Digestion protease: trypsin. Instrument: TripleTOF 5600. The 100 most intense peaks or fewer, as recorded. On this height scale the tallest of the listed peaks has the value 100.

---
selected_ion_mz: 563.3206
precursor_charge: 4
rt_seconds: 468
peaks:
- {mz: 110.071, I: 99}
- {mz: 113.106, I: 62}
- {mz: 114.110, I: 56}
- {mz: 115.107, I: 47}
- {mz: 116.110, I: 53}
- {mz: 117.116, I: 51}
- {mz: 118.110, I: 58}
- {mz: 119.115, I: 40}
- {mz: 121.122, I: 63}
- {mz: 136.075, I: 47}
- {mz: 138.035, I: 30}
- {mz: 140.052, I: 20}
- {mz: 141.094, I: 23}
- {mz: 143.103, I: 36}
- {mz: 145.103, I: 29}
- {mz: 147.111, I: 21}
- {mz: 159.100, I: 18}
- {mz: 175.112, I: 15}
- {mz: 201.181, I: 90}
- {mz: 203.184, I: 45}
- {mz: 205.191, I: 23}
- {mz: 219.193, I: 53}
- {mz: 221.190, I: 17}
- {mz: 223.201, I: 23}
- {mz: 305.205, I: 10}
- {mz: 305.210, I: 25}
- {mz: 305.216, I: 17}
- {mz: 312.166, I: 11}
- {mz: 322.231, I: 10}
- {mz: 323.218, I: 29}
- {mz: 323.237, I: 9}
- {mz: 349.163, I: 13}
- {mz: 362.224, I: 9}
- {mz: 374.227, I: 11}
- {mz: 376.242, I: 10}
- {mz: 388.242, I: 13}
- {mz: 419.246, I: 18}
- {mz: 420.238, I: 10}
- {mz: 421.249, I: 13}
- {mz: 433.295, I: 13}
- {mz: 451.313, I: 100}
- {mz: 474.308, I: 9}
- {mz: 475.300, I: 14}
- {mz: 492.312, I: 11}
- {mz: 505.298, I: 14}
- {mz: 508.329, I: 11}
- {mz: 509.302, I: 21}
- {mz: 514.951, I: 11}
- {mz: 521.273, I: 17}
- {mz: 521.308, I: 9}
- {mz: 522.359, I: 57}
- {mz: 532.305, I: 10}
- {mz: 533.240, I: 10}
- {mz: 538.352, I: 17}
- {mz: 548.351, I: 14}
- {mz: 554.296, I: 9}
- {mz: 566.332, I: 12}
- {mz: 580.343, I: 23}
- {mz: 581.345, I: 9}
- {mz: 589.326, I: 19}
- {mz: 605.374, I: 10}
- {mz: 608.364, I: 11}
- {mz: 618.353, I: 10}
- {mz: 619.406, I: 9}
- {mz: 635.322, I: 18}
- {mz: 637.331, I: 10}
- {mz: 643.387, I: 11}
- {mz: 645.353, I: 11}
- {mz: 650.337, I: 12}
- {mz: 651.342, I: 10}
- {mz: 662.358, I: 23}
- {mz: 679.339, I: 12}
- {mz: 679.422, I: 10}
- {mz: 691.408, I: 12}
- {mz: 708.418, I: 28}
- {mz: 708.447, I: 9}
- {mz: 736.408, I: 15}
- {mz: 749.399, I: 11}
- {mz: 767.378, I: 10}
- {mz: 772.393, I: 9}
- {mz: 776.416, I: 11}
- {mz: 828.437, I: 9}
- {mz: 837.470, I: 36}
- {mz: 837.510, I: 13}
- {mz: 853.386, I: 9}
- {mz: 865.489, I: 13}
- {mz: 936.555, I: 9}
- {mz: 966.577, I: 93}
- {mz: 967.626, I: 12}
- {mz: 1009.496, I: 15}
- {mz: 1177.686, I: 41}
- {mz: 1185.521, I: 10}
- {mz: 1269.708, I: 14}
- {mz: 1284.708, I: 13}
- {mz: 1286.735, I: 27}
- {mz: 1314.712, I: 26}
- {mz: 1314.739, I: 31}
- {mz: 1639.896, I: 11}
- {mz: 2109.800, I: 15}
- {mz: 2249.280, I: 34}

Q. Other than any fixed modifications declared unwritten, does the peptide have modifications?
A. Affirmative: an iTRAQ 8-plex tag on the N-terminus, an iTRAQ 8-plex tag on K2 and an iTRAQ 8-plex tag on K11.

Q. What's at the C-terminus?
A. It is lysine (K).

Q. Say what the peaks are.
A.
  110.071 immonium H
  113.106 reporter
  114.110 reporter
  115.107 reporter
  116.110 reporter
  117.116 reporter
  118.110 reporter
  119.115 reporter
  121.122 reporter
  305.216 whole tag
  349.163 internal-PNH
  419.246 y4 2+
  451.313 y1
  514.951 b8 3+
  522.359 y2
  580.343 b5-H2O 2+
  691.408 y3-NH3
  708.447 y3
  837.470 y4
  936.555 y5
  966.577 b3
  1177.686 b5
  1284.708 y8
  1314.739 b6

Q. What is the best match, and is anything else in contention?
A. [iTRAQ8plex]-NK[iTRAQ8plex]DPNHVEWAK[iTRAQ8plex]
Match confidence: confident, 99%

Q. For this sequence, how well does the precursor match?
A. The calculated value is m/z 563.3244, and the resulting error is -6.7 ppm.

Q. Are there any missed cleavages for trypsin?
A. The chain stayed uncut after K2, which makes 1.

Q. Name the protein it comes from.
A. Adenylyl cyclase-associated protein (Ahy_A07g035569, A0A445CE54), residues 180 to 190; the same sequence is also encoded elsewhere (other genes: 1).